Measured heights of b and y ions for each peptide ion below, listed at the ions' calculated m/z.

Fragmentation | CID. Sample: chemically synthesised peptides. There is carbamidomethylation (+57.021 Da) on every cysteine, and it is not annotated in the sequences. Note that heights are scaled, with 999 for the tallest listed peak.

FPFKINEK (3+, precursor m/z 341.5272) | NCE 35
147.11 10 y1
245.13 60 b2
276.16 10 y2
390.20 290 y3
438.73 999 b7^2
503.28 30 y4
631.38 20 y5

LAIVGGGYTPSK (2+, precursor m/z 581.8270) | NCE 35
185.13 80 b2
298.21 250 b3
331.20 180 y3
355.18 30 y7^2
397.28 210 b4
432.25 110 y4
433.22 40 y9^2
454.30 130 b5
489.77 290 y10^2
511.32 50 b6
525.28 20 y11^2
568.35 30 b7
595.31 40 y5
652.33 90 y6
709.35 320 y7
731.41 100 b8
766.37 999 y8
832.46 180 b9
865.44 480 y9
929.51 50 b10
978.53 140 y10
1016.54 20 b11
1049.56 20 y11

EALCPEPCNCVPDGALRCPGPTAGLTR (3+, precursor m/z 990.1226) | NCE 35
386.72 10 y8^2
446.27 10 y4
474.20 40 b4
593.31 10 y11^2
649.85 30 y12^2
700.30 30 b6
713.88 70 y14^2
819.92 250 y16^2
869.48 60 y9
949.47 60 y18^2
957.38 10 b8
970.43 20 b17^2
1006.49 20 y19^2
1071.42 10 b9
1135.04 450 y21^2
1199.56 30 y22^2
1231.45 10 b10
1248.08 999 y23^2
1328.10 110 y24^2
1330.52 30 b11
1426.76 20 y14
1427.58 10 b12
1542.60 10 b13

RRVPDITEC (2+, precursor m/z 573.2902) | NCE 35
179.05 70 y1
255.17 20 b4^2
308.09 140 y2
313.21 999 b2
369.22 100 b6^2
409.14 60 y3
412.28 70 b3
419.75 120 b7^2
484.27 759 b8^2
495.24 70 y8^2
509.33 50 b4
522.22 240 y4
624.36 390 b5
734.30 140 y6
737.44 10 b6
833.37 50 y7
989.47 20 y8